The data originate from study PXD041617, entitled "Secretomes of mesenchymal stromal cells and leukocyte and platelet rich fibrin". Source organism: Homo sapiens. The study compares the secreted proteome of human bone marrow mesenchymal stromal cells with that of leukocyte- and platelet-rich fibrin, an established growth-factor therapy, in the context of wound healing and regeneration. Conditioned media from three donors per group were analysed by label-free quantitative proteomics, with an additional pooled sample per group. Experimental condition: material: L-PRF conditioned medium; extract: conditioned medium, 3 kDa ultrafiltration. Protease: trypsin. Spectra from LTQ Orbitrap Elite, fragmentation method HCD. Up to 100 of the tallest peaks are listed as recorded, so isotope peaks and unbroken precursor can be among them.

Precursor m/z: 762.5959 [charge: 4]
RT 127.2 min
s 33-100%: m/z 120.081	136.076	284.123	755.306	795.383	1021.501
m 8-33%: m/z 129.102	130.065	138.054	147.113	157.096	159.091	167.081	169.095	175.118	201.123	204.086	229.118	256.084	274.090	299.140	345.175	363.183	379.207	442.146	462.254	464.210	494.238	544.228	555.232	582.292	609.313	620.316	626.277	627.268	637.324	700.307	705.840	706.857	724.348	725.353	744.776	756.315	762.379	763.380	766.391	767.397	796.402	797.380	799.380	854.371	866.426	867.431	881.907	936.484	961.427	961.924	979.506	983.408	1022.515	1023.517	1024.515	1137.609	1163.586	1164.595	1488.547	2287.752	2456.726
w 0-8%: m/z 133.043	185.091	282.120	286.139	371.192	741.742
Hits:
* [Carbamidomethyl]-SHC[Carbamidomethyl]IAEVENDEM[Oxidation]PADLPSLAADFVESK (55%)
* SH[Carbamidomethyl]C[Carbamidomethyl]IAEVENDEM[Oxidation]PADLPSLAADFVESK (20%)
* none of these (25%)
Neutral mass: 3046.354 Da
Peaks accounted for, assuming the first: 120.08: immonium F | 129.10: y1-H2O+ | 133.04: immonium C(cam) | 147.11: y1+ | 282.12: b2+ | 284.12: int. PAD | 345.18: y3-H2O+ | 363.18: y3+ | 371.19: int. LAAD | 442.15: b3+ | 462.25: y4+ | 555.23: b4+ | 582.29: y11++ | 609.31: y5+ | 626.28: b5+ | 724.35: y6+ | 725.35: y6+ isotope | 744.78: b12++ | 755.31: b6+ | 756.32: b6+ isotope | 795.38: y7+ | 854.37: b7+ | 866.43: y8+ | 867.43: y8+ isotope | 979.51: y9+ | 983.41: b8+ | 1163.59: y11+ | 1164.60: y11+ isotope | 1488.55: b12+